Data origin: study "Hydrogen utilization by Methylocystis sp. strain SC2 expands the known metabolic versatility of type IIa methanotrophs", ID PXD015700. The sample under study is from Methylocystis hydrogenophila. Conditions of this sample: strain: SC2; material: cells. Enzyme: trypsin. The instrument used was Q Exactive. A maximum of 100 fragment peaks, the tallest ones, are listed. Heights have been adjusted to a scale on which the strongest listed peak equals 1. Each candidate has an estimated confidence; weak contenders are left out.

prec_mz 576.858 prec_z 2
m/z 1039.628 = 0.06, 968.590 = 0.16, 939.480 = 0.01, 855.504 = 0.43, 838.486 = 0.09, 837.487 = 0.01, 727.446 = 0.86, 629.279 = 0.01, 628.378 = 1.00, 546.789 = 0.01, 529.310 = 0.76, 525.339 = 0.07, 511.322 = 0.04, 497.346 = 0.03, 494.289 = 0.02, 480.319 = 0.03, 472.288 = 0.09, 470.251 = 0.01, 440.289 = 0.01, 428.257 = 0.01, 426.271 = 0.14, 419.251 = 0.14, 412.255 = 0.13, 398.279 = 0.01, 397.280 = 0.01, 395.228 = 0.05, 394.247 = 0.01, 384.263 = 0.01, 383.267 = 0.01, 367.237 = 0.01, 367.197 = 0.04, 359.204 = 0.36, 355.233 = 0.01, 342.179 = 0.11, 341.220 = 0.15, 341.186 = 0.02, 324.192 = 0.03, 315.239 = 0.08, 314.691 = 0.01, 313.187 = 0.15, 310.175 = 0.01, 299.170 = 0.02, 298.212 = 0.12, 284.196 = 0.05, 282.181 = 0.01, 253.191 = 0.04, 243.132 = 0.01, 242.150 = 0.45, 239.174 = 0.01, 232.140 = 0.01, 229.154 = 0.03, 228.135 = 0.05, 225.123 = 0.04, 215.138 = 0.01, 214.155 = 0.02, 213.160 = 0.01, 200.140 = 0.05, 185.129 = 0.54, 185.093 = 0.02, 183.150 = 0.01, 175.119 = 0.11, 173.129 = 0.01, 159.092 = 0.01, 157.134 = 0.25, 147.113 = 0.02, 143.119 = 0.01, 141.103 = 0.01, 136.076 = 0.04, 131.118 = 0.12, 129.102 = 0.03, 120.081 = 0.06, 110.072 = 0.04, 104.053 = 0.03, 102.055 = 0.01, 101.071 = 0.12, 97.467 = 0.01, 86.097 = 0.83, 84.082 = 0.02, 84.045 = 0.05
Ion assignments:
175.119: y1 +R
359.204: y3 +PS
472.288: y4 +L
529.310: y5 +G
628.378: y6 +V
314.691: y6^2
727.446: y7 +V
855.504: y8 +Q
428.257: y8^2
968.590: y9 +L
1039.628: y10 +A
185.129: b2 +LA
298.212: b3 +L
426.271: b4 +Q
525.339: b5 +V
342.179: y3-17
837.487: y8-18
838.486: y8-17
419.251: y8-18^2
157.134: a2
398.279: a4
497.346: a5
185.093: internal-PS
200.140: internal-QV-28
214.155: internal-LQ-28
228.135: internal-QV
242.150: internal-LQ
313.187: internal-ALQ
341.220: internal-LQV
412.255: internal-ALQV
440.289: internal-LQVV
84.045: Q-17 immonium
86.097: L/I immonium
101.071: Q immonium
Proposed sequence: LALQVVGLPSR
Posterior probability: 99%
PTMs: none
Formula: C52H93N15O14
Calculated mass: 1151.7026 Da
Explained intensity: 87%
Bonds covered: 9 of 10
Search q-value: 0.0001
Protein match: Glycine--tRNA ligase beta subunit (glyS, A0A3G8M4K5)
Location: 52-62
Precursor neutral mass: 1151.701 Da
Stretches of unproven order: P9-S10